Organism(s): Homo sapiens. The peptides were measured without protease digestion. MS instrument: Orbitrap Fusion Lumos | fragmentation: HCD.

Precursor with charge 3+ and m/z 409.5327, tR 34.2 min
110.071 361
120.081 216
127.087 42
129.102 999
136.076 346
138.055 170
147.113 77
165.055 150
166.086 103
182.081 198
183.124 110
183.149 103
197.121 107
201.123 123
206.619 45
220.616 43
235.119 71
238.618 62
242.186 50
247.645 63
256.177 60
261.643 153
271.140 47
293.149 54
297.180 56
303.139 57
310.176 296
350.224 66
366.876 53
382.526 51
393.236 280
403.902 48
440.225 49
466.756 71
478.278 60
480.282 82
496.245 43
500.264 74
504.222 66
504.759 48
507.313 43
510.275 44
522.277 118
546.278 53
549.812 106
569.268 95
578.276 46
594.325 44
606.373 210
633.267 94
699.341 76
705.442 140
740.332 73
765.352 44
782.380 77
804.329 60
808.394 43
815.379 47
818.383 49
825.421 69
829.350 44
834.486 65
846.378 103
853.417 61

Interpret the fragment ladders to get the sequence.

With m/z 409.5327 and charge 3+, the precursor has a neutral mass of 1225.576 Da.

y series | from C-terminus | start H2O + H+ (19.018):
y1 182.081: +163.063 = Y
y2 310.176: +128.095 = K
y4 480.282: +170.106 = a gap consistent with A + V, or G + L/I
y5 594.325: +114.043 = N
From: last y ion; to: whole peptide (MH+); difference: 632.26 = a gap of unknown composition

Here is the b series, read from the N-terminus and starting from a proton (1.007):
b? 504.222: +503.215 = a gap of unknown composition
b? 633.267: +129.045 = E
b? 804.329: +171.062 = a gap consistent with G + N
From the last b ion up to MH+ less water: 404.24 = a gap of unknown composition

Given the precursor mass, the b ion at 804.329 and the y ion at 480.282 break bonds that are 57.02 apart: G
Given the precursor mass, the b ion at 804.329 and the y ion at 310.176 break bonds that are 113.09 apart: L/I

These steps get as far as <gap 503.215>ENGLKY, leaving the gaps open. I and L are not distinguished.

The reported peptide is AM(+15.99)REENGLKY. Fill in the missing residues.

Gap 503.215 -> AM(+15.99)RE (503.216)
Calculated mass 1225.576 Da; observed 1225.576 Da.

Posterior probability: 0.99
Assignments:
| m/z | ion |
|---|---|
| 136.076 | imm. Y |
| 182.081 | y1 |
| 293.149 | y2-17 |
| 310.176 | y2 |
| 440.225 | b4-64 |
| 480.282 | y4 |
| 496.245 | y8-17^2+ |
| 504.222 | b4 |
| 504.759 | y8^2+ |
| 546.278 | y9-64^2+ |
| 569.268 | y9-18^2+ |
| 578.276 | y9^2+ |
| 594.325 | y5 |
| 633.267 | b5 |
| 740.332 | b7-64 |
| 804.329 | b7 |
| 853.417 | b8-64 |